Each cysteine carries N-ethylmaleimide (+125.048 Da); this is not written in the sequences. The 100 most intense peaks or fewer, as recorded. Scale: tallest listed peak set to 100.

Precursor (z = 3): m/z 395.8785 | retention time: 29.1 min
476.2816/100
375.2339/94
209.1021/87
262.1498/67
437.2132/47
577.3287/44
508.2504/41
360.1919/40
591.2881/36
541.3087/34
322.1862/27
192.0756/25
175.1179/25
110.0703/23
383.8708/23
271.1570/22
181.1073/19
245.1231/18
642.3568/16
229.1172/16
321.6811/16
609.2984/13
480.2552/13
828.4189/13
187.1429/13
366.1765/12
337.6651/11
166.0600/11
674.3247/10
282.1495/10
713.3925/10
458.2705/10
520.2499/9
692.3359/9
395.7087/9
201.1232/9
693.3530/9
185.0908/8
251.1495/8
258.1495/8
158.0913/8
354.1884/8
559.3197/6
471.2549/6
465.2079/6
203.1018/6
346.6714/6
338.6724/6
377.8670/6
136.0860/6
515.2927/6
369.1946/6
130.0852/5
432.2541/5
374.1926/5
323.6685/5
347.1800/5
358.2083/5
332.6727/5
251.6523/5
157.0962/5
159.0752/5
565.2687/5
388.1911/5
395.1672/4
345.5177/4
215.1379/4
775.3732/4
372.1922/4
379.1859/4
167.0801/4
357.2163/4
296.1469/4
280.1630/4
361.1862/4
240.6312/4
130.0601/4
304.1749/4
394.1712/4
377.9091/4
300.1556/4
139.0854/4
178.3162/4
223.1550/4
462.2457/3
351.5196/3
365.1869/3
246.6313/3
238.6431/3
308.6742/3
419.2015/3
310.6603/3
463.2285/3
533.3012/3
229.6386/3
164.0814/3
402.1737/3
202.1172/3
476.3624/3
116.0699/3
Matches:
  AHLDATTTLSR (confident, 99%)
Calculated monoisotopic mass: 1184.6149 Da; Precursor mass error: -1.1 ppm; Bond coverage: 9 of 10; Neutral mass: 1184.614 Da; Peptide ends: one end was not made by the enzyme
Ion assignments: 175.1179 is y1 +R | 262.1498 is y2 +S | 375.2339 is y3 +L | 476.2816 is y4 +T | 238.6431 is y4^2 | 577.3287 is y5 +T | 209.1021 is b2 +AH | 322.1862 is b3 +L | 437.2132 is b4 +D | 508.2504 is b5 +A | 609.2984 is b6 +T | 158.0913 is y1-NH3 | 245.1231 is y2-NH3 | 358.2083 is y3-NH3 | 458.2705 is y4-H2O | 229.6386 is y4-H2O^2 | 559.3197 is y5-H2O | 280.1630 is y5-H2O^2 | 480.2552 is y9-H2O^2 | 304.1749 is b3-H2O | 419.2015 is b4-H2O | 591.2881 is b6-H2O | 296.1469 is b6-H2O^2 | 692.3359 is b7-H2O | 346.6714 is b7-H2O^2 | 181.1073 is a2 | 185.0908 is internal TT-H2O | 187.1429 is internal TL-CO | 201.1232 is internal LS | 203.1018 is internal TT | 215.1379 is internal TL | 223.1550 is internal HL-CO | 229.1172 is internal LD | 251.1495 is internal HL | 300.1556 is internal LDA | 366.1765 is internal HLD | 110.0703 is immonium H

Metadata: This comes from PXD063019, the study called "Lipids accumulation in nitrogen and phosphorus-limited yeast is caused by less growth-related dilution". Species in the dataset: Yarrowia lipolytica and Rhodotorula toruloides. Sample details: strain: IFO0880; material: cells; method: label-free data-dependent acquisition, Orbitrap Fusion Lumos. Digestion was done with trypsin. Fragmentation used: HCD.